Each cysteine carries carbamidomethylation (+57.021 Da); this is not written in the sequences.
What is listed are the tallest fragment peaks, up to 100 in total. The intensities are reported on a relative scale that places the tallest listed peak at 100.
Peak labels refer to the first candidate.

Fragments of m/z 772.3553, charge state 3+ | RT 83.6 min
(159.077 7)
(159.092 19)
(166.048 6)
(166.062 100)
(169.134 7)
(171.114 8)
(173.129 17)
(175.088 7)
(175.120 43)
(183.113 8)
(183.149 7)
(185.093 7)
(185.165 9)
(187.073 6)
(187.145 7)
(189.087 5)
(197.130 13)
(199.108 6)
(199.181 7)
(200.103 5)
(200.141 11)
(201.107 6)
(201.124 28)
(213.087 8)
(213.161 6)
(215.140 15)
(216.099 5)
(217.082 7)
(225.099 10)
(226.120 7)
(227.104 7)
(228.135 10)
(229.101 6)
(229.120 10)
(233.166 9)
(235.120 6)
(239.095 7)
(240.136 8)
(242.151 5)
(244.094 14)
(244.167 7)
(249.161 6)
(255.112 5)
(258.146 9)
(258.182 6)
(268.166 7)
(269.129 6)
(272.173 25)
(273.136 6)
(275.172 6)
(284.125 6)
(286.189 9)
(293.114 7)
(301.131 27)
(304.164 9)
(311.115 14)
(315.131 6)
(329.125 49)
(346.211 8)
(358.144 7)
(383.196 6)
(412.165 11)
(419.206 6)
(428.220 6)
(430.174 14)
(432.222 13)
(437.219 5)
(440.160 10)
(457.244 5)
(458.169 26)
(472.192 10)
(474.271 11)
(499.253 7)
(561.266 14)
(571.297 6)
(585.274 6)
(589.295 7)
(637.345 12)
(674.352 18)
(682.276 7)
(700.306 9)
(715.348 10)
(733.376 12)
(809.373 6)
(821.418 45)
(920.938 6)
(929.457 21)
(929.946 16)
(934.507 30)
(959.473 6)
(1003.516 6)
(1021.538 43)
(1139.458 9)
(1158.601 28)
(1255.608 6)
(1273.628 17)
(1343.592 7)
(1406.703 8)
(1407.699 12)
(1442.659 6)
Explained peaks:
175.12 → y1 +R
304.16 → y2 +E
432.22 → y3 +Q
561.27 → y4 +E
674.35 → y5 +I
821.42 → y6 +F
934.51 → y7 +I
1021.54 → y8 +S
1158.60 → y9 +H
1273.63 → y10 +D
929.46 → y15²⁺
166.06 → b1 +(+27.99)-H
329.13 → b2 +Y
458.17 → b3 +E
1003.52 → y8-H2O
1255.61 → y10-H2O
920.94 → y15-NH3²⁺
311.12 → b2-H2O
440.16 → b3-H2O
1139.46 → b9-H2O
682.28 → b11-H2O²⁺
301.13 → a2
430.17 → a3
173.13 → internal-SI-CO
183.11 → internal-SI-H2O
199.11 → internal-EP-CO
200.14 → internal-NL-CO
201.11 → internal-PM-CO
201.12 → internal-SI
216.10 → internal-EN-CO
225.10 → internal-HS
227.10 → internal-EP
228.14 → internal-NL
229.10 → internal-PM
229.12 → internal-LD
244.09 → internal-EN
293.11 → internal-YE
358.14 → internal-EPM
472.19 → internal-PMEN
585.27 → internal-PMENL
700.31 → internal-PMENLD
ID: (+27.99)-HYEPMENLDHSIFIEQER - good
Source protein: Putative hydroxylamine oxidoreductase hao (hao_2, A0A2C9CG41); Precursor neutral mass: 2314.044 Da; Order not shown by the fragments: P4-L8

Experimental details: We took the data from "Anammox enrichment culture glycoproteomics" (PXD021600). Organisms in this study: Candidatus Kuenenia stuttgartensis and Candidatus Brocadia sapporoensis. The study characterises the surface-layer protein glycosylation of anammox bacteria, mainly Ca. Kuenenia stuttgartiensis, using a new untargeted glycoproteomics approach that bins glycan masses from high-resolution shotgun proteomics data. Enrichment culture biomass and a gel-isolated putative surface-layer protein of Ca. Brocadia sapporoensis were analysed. Experimental condition: material: enrichment culture biomass. Digestion of the proteins employed trypsin. For these measurements the instrument was Q Exactive and fragmentation was done by HCD.